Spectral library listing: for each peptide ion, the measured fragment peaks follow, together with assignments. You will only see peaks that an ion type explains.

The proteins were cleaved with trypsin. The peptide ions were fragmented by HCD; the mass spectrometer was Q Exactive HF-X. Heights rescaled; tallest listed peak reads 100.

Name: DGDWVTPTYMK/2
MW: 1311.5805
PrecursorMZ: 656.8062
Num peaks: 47
104.055 2 imm. M
129.104 8 y1-H2O+
130.088 4 y1-NH3+
136.077 5 imm. Y
145.063 6 a2+
147.115 11 y1+
159.094 100 imm. W
171.115 2 internal-TP-CO
173.058 16 b2+
173.130 2 internal-VT-CO
181.100 3 internal-TP-H2O
199.110 3 internal-TP
201.126 4 internal-VT
258.163 11 internal-WV-CO
265.123 2 internal-TY
270.076 4 b3-H2O+
274.121 8 internal-DW-CO
278.157 10 y2+
282.148 2 internal-TPT-H2O
286.158 5 internal-WV
288.086 32 b3+
300.161 2 internal-TPT
302.115 8 internal-DW
359.140 2 internal-GDW
362.173 6 y6-NH3++
387.208 2 internal-WVT
401.186 3 internal-DWV
441.222 11 y3+
446.172 19 a4+
456.159 4 b4-H2O+
463.226 5 internal-TPTY
474.168 22 b4+
493.215 4 internal-PTYM
504.755 3 y8-NH3++
542.271 5 y4+
545.243 4 a5+
555.223 2 b5-H2O+
573.238 7 b5+
621.313 4 y5-H2O+
639.325 49 y5+
647.799 2 precursor-H2O++
674.283 2 b6+
722.356 7 y6-H2O+
740.373 73 y6+
821.426 5 y7-H2O+
839.442 40 y7+
1025.522 10 y8+
Est. probability: 99%

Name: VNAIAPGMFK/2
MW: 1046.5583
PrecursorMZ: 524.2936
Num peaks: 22
120.082 62 imm. F
129.104 75 y1-H2O+
130.088 26 y1-NH3+
147.115 38 y1+
186.125 9 a2+
197.094 19 b2-NH3+
214.121 78 b2+
226.122 18 internal-APG
285.160 48 b3+
286.125 10 internal-PGM
294.185 18 y2+
299.174 9 internal-NAI
353.223 39 internal-AIAP
357.163 5 internal-APGM
425.225 5 y3+
433.197 9 internal-PGMF
482.248 8 y4+
579.303 100 y5+
650.341 81 y6+
763.426 27 y7+
834.463 37 y8+
948.513 14 y9+
Est. probability: 99%

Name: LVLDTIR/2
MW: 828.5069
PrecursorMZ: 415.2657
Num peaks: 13
112.088 5 imm. R-NH3
157.110 2 y1-H2O+
158.094 9 y1-NH3+
175.121 39 y1+
185.167 83 a2+
213.162 25 b2+
271.181 3 y2-NH3+
288.207 3 y2+
389.256 28 y3+
487.256 3 y4-NH3+
504.284 22 y4+
600.344 3 y5-NH3+
617.369 100 y5+
Est. probability: 95%

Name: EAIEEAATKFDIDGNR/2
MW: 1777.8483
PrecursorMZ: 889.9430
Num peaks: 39
102.057 10 a1+
120.082 11 imm. F
173.094 12 a2+
175.122 19 y1+
201.089 52 b2+
296.163 17 b3-H2O+
314.175 28 b3+
330.133 18 internal-EEA
346.187 100 y3+
372.182 10 internal-IEE
425.207 19 b4-H2O+
443.220 25 b4+
461.216 17 y4+
554.256 12 b5-H2O+
572.266 16 b5+
574.302 40 y5+
604.317 12 y11++
643.303 19 b6+
668.836 22 y12++
689.325 23 y6+
714.332 14 b7+
733.357 26 y13++
789.904 23 y14++
825.411 15 y15++
836.400 55 y7+
880.937 67 precursor-H2O++
943.473 16 b9+
947.479 13 y8-NH3+
964.499 32 y8+
1065.543 55 y9+
1090.556 11 b10+
1136.589 47 y10+
1205.579 12 b11+
1206.579 17 b11+ iso1
1207.618 42 y11+
1336.671 25 y12+
1433.697 14 b13+
1434.695 15 b13+ iso1
1465.730 16 y13+
Est. probability: 99%

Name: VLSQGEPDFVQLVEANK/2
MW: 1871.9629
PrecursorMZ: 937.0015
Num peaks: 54
101.073 5 imm. Q
120.082 3 imm. F
129.104 7 y1-H2O+
130.087 3 y1-NH3+
147.115 5 y1+
185.167 27 a2+
186.090 4 internal-QG
201.126 4 internal-LS
213.089 3 internal-PD
213.163 29 b2+
216.101 29 internal-SQ
229.121 3 internal-VE
261.159 9 y2+
273.122 11 internal-SQG
282.184 2 b3-H2O+
297.123 3 internal-QGE-H2O
300.198 5 b3+
311.175 6 internal-LSQ-H2O
315.134 10 internal-QGE
329.186 5 internal-LSQ
332.197 12 y3+
360.162 4 internal-PDF
386.208 2 internal-LSQG
402.167 15 internal-SQGE
410.243 4 b4-H2O+
414.202 3 internal-VEAN
428.257 2 b4+
443.232 4 y4-H2O+
459.227 4 internal-PDFV
461.241 26 y4+
468.254 3 b5-NH3+
485.277 5 b5+
560.310 15 y5+
586.331 7 a6+
596.313 8 b6-H2O+
614.325 9 b6+
630.343 9 y11++
673.395 13 y6+
700.375 8 internal-PDFVQL
778.398 4 y14-H2O++
784.432 6 y7-NH3+
801.458 12 y7+
822.408 3 y15-NH3++
900.527 9 y8+
928.489 6 precursor-NH3++
1047.594 7 y9+
1200.604 3 b11+
1241.661 2 y11-H2O+
1242.655 5 y11-NH3+
1259.678 100 y11+
1388.726 5 y12+
1445.743 24 y13+
1556.773 3 y14-NH3+
1660.845 6 y15+
Est. probability: 99%